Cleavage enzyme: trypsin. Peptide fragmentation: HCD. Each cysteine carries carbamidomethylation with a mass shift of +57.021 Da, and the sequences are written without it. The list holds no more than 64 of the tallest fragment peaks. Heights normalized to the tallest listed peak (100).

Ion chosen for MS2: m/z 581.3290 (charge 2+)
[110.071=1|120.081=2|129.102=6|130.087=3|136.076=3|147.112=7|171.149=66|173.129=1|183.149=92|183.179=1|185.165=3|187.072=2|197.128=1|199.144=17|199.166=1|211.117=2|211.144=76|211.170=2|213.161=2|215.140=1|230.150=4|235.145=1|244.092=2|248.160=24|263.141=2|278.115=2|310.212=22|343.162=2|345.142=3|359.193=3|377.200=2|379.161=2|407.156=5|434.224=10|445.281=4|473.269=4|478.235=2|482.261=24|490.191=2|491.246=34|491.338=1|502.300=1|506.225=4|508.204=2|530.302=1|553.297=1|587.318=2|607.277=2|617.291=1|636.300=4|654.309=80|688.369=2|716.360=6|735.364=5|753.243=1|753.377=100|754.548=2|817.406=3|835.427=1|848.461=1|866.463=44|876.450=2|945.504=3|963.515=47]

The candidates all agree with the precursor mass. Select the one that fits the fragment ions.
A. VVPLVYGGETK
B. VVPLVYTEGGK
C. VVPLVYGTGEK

VVPLVYGGETK, labeled A. Matched b and y ion counts: 11 for A, 8 for B and 9 for C.

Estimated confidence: 99%
Peak assignments:
ion	m/z
y7	753.38
internal PL-CO	183.15
y6	654.31
internal PL	211.14
a2	171.15
y9	963.52
y8	866.46
y5	491.25
y9++	482.26
y2	248.16
internal VPL	310.21
b2	199.14
y4	434.22
y1	147.11
y1-H2O	129.10
y7-H2O	735.36
internal YGGE	407.16
y6-H2O	636.30
y2-H2O	230.15
internal LV-CO	185.17
imm(Y)	136.08
y3-H2O	359.19
internal GGET	345.14
y1-NH3	130.09
y9-H2O	945.50
internal VY	263.14
internal GGE	244.09
y3	377.20
internal GE	187.07
internal LV	213.16
internal YGG	278.12
internal PLVYGG	587.32
internal VY-CO	235.15
internal VP	197.13